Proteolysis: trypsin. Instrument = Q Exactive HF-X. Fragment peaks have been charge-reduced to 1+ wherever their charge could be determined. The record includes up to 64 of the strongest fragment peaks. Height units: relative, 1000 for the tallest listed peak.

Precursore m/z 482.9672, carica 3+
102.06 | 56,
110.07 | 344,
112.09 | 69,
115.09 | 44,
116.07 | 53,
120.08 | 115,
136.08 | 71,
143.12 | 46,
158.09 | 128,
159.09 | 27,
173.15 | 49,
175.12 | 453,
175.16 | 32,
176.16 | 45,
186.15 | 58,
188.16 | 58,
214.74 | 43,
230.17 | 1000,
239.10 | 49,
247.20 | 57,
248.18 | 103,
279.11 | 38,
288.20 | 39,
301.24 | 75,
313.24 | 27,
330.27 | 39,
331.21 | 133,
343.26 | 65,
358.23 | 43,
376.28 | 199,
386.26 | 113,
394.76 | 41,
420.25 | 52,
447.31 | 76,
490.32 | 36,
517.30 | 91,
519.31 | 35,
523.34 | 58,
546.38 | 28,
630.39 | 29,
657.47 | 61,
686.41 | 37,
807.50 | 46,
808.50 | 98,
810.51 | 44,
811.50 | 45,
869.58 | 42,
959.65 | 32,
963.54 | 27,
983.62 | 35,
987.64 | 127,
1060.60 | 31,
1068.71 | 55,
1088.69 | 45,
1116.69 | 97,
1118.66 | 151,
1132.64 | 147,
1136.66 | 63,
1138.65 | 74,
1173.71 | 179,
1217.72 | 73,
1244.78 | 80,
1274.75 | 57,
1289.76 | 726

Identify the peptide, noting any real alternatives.
[+229.1629]-VGMLK[+229.1629]EGVR
Posterior probability: 99%

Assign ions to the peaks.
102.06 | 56 [immonium E],
110.07 | 344 [?],
112.09 | 69 [immonium R-17],
115.09 | 44 [?],
116.07 | 53 [?],
120.08 | 115 [?],
136.08 | 71 [?],
143.12 | 46 [?],
158.09 | 128 [y1-17],
159.09 | 27 [?],
173.15 | 49 [?],
175.12 | 453 [y1],
175.16 | 32 [?],
176.16 | 45 [?],
186.15 | 58 [?],
188.16 | 58 [?],
214.74 | 43 [?],
230.17 | 1000 [intact tag],
239.10 | 49 [?],
247.20 | 57 [?],
248.18 | 103 [?],
279.11 | 38 [?],
288.20 | 39 [?],
301.24 | 75 [a1],
313.24 | 27 [?],
330.27 | 39 [?],
331.21 | 133 [y3],
343.26 | 65 [?],
358.23 | 43 [?],
376.28 | 199 [?],
386.26 | 113 [b2],
394.76 | 41 [?],
420.25 | 52 [?],
447.31 | 76 [?],
490.32 | 36 [?],
517.30 | 91 [b3],
519.31 | 35 [?],
523.34 | 58 [?],
546.38 | 28 [?],
630.39 | 29 [b4],
657.47 | 61 [?],
686.41 | 37 [?],
807.50 | 46 [?],
808.50 | 98 [?],
810.51 | 44 [?],
811.50 | 45 [?],
869.58 | 42 [?],
959.65 | 32 [a5],
963.54 | 27 [?],
983.62 | 35 [?],
987.64 | 127 [b5],
1060.60 | 31 [?],
1068.71 | 55 [?],
1088.69 | 45 [a6],
1116.69 | 97 [b6],
1118.66 | 151 [y8],
1132.64 | 147 [?],
1136.66 | 63 [?],
1138.65 | 74 [?],
1173.71 | 179 [b7],
1217.72 | 73 [?],
1244.78 | 80 [?],
1274.75 | 57 [?],
1289.76 | 726 [?]

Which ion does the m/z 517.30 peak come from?
The peak at m/z 517.30 is the ion b3, which here means the first 3 residues (VGM), charge 1+.

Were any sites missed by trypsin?
It contains 1, located after K5.